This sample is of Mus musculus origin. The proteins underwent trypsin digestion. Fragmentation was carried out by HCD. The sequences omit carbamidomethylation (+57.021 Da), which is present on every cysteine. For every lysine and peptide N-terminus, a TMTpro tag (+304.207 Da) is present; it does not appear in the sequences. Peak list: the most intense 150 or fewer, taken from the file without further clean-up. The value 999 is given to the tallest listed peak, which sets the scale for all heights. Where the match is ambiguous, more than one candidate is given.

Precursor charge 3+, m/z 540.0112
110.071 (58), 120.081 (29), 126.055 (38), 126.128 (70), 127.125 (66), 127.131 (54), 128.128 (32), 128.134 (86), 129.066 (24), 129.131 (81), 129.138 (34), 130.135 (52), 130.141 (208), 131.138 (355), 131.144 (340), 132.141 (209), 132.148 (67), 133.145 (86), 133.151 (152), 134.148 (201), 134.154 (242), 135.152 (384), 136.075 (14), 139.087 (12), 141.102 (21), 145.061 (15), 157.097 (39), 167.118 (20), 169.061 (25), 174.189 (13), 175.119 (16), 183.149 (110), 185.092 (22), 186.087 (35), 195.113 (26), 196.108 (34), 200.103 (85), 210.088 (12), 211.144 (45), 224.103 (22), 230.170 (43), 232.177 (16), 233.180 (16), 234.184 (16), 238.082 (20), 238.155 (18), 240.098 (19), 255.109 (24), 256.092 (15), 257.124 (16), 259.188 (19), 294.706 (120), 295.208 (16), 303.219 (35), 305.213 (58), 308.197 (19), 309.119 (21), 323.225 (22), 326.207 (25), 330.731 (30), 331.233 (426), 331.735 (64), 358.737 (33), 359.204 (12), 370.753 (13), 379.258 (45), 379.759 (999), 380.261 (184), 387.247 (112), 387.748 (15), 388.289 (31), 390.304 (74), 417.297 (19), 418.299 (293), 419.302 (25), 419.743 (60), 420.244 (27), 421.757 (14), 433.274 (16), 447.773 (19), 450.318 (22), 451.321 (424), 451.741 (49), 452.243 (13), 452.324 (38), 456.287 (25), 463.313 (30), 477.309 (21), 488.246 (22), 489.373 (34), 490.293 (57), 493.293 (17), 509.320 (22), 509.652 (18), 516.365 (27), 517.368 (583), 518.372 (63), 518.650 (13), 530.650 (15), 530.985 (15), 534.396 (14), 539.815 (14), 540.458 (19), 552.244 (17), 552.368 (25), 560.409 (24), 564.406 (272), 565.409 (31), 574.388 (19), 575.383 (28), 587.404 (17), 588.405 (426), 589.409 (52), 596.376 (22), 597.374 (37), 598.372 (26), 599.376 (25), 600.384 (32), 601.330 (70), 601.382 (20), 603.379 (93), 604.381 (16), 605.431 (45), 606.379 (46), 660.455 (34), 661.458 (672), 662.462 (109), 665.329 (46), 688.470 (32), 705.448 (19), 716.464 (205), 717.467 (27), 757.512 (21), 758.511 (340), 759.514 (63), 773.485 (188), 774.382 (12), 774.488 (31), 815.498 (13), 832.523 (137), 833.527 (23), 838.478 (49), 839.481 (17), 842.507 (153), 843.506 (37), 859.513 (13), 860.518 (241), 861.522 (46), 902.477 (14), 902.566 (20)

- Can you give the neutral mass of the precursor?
  The calculation (m/z − 1.00728) × 3 returns 1617.012 Da.

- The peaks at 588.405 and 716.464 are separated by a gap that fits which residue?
  The interval measures 128.059 and matches glutamine (Q), residue mass 128.059.

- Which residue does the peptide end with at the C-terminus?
  Lysine (K)

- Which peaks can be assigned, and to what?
  379.759: y4^2 | 661.458: y3 | 517.368: b2 | 588.405: b3 | 331.233: y3^2 | 451.321: y1 | 135.152: tag reporter | 131.138: tag reporter | 758.511: y4 | 131.144: tag reporter | 418.299: b1 | 564.406: y2 | 134.154: tag reporter | 860.518: b6 | 132.141: tag reporter | 130.141: tag reporter | 716.464: b4 | 134.148: tag reporter | 773.485: b5 | 380.261: y4^2+i | 842.507: b6-H2O | 133.151: tag reporter | 832.523: a6 | 183.149: int. PL-CO | 662.462: y3+i | 128.134: tag reporter | 133.145: tag reporter | 200.103: int. AQ | 129.131: tag reporter | 390.304: a1 | 126.128: tag reporter | 132.148: tag reporter | 127.125: tag reporter | 331.735: y3^2+i | 759.514: y4+i | 518.372: b2+i | 305.213: cleaved tag | 127.131: tag reporter | 589.409: b3+i | 130.135: tag reporter | 861.522: b6+i | 211.144: int. PL | 157.097: int. SP-CO | 452.324: y1+i | 843.506: b6-H2O+i | 186.087: int. QG | 129.138: tag reporter | 489.373: a2 | 688.470: a4 | 128.128: tag reporter | 565.409: y2+i | 774.488: b5+i | 717.467: b4+i | 195.113: int. PP | 419.302: b1+i | 560.409: a3 | 833.527: a6+i | 185.092: int. SP | 902.566: y6 | 167.118: int. PP-CO | 308.197: int. PPL | 257.124: int. AQG | 145.061: int. GS

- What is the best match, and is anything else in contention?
  LVAQGSPPLK
Assignment confidence: 99%

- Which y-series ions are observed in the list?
  y1, y2, y3, y4 and y6.

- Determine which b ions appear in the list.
  b1, b2, b3, b4, b5 and b6.